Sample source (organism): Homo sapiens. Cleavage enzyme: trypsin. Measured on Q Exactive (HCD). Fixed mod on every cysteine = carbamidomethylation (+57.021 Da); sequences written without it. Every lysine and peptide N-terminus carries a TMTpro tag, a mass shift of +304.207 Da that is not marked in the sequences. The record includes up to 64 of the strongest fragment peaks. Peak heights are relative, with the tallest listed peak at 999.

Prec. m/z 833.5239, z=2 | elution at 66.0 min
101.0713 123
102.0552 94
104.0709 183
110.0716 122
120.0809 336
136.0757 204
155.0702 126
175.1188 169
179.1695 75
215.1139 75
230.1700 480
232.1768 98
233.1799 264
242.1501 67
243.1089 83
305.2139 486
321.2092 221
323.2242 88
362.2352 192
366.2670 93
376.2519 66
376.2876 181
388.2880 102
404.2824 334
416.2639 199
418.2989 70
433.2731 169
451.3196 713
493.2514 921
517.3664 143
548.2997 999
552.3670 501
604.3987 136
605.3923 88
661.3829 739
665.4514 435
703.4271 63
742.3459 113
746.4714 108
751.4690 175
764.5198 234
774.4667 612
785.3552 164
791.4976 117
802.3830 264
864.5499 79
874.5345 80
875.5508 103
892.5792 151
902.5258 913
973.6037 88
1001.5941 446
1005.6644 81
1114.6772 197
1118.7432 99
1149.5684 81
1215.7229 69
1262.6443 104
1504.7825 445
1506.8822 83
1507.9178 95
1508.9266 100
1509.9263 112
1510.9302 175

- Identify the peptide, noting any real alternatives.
  GADLLQVLTK (prob. 99%)

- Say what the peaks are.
  548.2997 is b3, 902.5258 is b6, 661.3829 is b4, 451.3196 is y1, 774.4667 is b5, 552.3670 is y2, 305.2139 is tag ion, 1001.5941 is b7, 665.4514 is y3, 764.5198 is y4, 1114.6772 is b8, 362.2352 is b1, 433.2731 is b2, 892.5792 is y5, 101.0713 is Q immonium, 746.4714 is a5, 875.5508 is y5-NH3, 1118.7432 is y7, 973.6037 is a7, 1005.6644 is y6, 874.5345 is a6, 1215.7229 is b9, 242.1501 is internal LQ

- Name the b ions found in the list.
  b1, b2, b3, b4, b5, b6, b7, b8 and b9.

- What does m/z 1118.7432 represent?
  mz=1118.7432; ion=y7; description=the last 7 residues (LLQVLTK), charge 1+

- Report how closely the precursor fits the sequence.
  Theoretical m/z 833.5234; mass error +0.6 ppm.